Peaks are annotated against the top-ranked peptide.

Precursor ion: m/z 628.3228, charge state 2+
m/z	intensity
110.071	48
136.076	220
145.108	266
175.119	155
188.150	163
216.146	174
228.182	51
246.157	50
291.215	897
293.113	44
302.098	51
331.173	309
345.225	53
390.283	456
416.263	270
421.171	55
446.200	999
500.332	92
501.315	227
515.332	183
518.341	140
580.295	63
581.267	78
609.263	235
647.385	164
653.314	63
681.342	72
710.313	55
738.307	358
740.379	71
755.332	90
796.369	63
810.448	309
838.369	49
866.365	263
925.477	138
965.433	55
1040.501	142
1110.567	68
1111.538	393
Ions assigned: 291.215 (y_1 +K(itraq4)), 390.283 (y_2 +V), 518.341 (y_3 +Q), 647.385 (y_4 +E), 810.448 (y_5 +Y), 925.477 (y_6 +D), 1040.501 (y_7 +D), 216.146 (b_1 +(itraq4)-A), 331.173 (b_2 +D), 446.200 (b_3 +D), 609.263 (b_4 +Y), 738.307 (b_5 +E), 866.365 (b_6 +Q), 965.433 (b_7 +V), 500.332 (y_3-H2O), 501.315 (y_3-NH3), 188.150 (a_1), 581.267 (a_4), 710.313 (a_5), 838.369 (a_6), 293.113 (YE internal), 421.171 (YEQ internal), 136.076 (Imm-Y), 145.108 (whole tag)
Sequence: (itraq4)-ADDYEQVK(itraq4), 99%
Chemical formula: C49[13C]6H86N12[15N]2O19
Precursor mass error: -2.0 ppm
Intensity explained: 77%
Backbone bonds with an ion: 7 of 7
Protein: V-type proton ATPase subunit d 1 (Atp6v0d1, P51863)
Position in protein: 258-265
Species: Mus musculus
Residues the ladder does not order: none

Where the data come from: Sample: Mus musculus. The sample: material: sperm; itraq mix: Cmtm4 knockout and wild type. Proteolysis: trypsin. The data come from Q Exactive.